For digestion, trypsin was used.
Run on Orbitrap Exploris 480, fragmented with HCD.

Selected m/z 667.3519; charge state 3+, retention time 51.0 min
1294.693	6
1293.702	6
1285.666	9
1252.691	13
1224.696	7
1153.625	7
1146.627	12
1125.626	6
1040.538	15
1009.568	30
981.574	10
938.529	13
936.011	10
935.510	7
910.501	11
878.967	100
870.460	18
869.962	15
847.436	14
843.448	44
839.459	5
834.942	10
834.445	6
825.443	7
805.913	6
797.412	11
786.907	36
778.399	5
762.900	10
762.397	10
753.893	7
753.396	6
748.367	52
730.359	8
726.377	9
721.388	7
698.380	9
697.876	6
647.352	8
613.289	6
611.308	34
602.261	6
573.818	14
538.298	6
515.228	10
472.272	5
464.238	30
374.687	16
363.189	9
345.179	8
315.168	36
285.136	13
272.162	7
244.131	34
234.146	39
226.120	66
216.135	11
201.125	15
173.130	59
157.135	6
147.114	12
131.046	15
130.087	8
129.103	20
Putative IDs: {"[Carbamyl]-SIAIMRPNNLVHFTESK": "90%"}
Chemical formula: C87H142N26O26S
Calculated mass: 1999.0309 Da
Precursor mass error: +1.5 ppm
Bond coverage: 14 of 16
Ion assignments: 129.10 [y1-H2O+], 130.09 [y1-NH3+], 131.05 [b1+], 147.11 [y1+], 216.14 [a2+], 226.12 [b2-H2O+], 234.15 [y2+], 244.13 [b2+], 285.14 [int HF], 315.17 [b3+], 345.18 [y3-H2O+], 363.19 [y3+], 374.69 [y6++], 464.24 [y4+], 472.27 [int AIMR], 515.23 [int HFTE], 538.30 [int PNNLV], 611.31 [y5+], 721.39 [y12++], 730.36 [y6-H2O+], 748.37 [y6+], 778.40 [y13-NH3++], 786.91 [y13++], 834.45 [y14-H2O++], 834.94 [y14-NH3++], 843.45 [y14++], 847.44 [y7+], 869.96 [y15-H2O++], 870.46 [y15-NH3++], 878.97 [y15++], 935.51 [y16++], 936.01 [y16++ M+1], 1040.54 [b9+], 1125.63 [a10+], 1153.63 [b10+], 1224.70 [a11+], 1252.69 [b11+], 1285.67 [y11+]